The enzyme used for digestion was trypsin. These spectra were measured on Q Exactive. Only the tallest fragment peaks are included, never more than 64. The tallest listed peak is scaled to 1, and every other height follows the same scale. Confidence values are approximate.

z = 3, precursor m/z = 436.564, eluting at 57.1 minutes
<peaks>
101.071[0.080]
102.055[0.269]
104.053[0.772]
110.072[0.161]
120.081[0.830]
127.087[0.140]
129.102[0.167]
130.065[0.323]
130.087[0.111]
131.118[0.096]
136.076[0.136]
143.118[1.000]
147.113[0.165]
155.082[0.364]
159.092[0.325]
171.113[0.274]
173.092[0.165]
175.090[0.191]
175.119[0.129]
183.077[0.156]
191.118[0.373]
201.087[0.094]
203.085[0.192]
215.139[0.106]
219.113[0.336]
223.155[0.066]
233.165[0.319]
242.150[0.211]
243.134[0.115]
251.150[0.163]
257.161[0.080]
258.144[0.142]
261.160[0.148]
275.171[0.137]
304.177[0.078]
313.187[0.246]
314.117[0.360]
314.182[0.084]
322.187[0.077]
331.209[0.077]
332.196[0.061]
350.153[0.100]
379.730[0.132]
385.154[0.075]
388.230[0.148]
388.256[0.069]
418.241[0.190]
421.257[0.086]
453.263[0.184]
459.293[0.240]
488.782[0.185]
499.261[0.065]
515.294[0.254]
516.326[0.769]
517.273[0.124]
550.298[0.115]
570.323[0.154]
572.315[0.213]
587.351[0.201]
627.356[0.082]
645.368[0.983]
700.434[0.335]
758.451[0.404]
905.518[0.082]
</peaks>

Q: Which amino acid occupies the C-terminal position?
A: K, that is, lysine.

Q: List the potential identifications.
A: EAMAFLEGGVRK [99%]

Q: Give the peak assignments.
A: 147.113 -> y1 | 516.326 -> y5 | 645.368 -> y6 | 758.451 -> y7 | 379.730 -> y7^2 | 905.518 -> y8 | 453.263 -> y8^2 | 488.782 -> y9^2 | 201.087 -> b2 | 129.102 -> y1-H2O | 130.087 -> y1-NH3 | 627.356 -> y6-H2O | 314.182 -> y6-H2O^2 | 183.077 -> b2-H2O | 314.117 -> b3-H2O | 385.154 -> b4-H2O | 102.055 -> a1 | 173.092 -> a2 | 175.090 -> int. AM-CO | 191.118 -> int. AF-CO | 203.085 -> int. AM | 215.139 -> int. LE-CO | 219.113 -> int. AF | 233.165 -> int. FL-CO | 243.134 -> int. LE | 261.160 -> int. FL | 332.196 -> int. AFL | 350.153 -> int. MAF | 104.053 -> M immonium | 120.081 -> F immonium
Likely interfering peptide: GILQAIQK, 2+, precursor 435.77. Ions: 171.113 -> b2 | 275.171 -> y2 | 388.256 -> y3 | 459.293 -> y4 | 587.351 -> y5 | 700.434 -> y6